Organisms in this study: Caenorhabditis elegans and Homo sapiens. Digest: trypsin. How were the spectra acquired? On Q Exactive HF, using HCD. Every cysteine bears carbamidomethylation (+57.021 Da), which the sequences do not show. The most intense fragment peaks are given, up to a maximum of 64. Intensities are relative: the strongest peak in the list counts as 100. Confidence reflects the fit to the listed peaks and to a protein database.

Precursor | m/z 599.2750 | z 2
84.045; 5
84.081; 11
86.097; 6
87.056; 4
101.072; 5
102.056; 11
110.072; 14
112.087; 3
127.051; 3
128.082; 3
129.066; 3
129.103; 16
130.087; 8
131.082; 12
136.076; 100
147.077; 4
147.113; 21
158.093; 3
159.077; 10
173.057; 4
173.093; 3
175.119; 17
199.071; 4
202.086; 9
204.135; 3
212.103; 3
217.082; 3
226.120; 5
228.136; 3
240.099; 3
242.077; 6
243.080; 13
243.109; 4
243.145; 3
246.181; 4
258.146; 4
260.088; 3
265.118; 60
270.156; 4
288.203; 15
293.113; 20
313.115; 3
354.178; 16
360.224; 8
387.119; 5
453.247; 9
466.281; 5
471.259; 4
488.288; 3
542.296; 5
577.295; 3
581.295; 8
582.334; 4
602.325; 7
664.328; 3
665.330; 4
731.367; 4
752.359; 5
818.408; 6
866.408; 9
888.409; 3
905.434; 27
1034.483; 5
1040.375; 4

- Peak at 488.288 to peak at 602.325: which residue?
  Measured gap 114.037 versus residue mass 114.043: a match to asparagine (N).

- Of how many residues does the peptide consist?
  It contains 10 residues.

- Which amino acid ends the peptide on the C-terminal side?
  K, lysine.

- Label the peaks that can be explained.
  y_1+ +K: 147.113
y_2+ +V: 246.181
y_3+ +N: 360.224
y_4+ +Q: 488.288
y_5+ +N: 602.325
y_6+ +E: 731.367
y_7+ +S: 818.408
y_8+ +S: 905.434
y_9+ +E: 1034.483
b_2+ +YE: 293.113
y_1-H2O+: 129.103
y_1-NH3+: 130.087
y_4-NH3+: 471.259
y_8-NH3+: 888.409
a_2+: 265.118
internal-ES-H2O: 199.071
internal-ES: 217.082
internal-NQ: 243.109
E-H2O immonium: 84.045
K-NH3 immonium: 84.081
N immonium: 87.056
Q immonium: 101.072
E immonium: 102.056
Y immonium: 136.076

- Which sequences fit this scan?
  - YESSENQNVK (0.99)

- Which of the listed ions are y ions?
  y1, y2, y3, y4, y5, y6, y7, y8 and y9.

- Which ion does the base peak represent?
  The peak at m/z 136.076 is Y immonium: the immonium ion of tyrosine.

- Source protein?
  DUF3278 domain-containing protein (C41G7.8, B0M0N4, Caenorhabditis elegans), residues 103 to 112.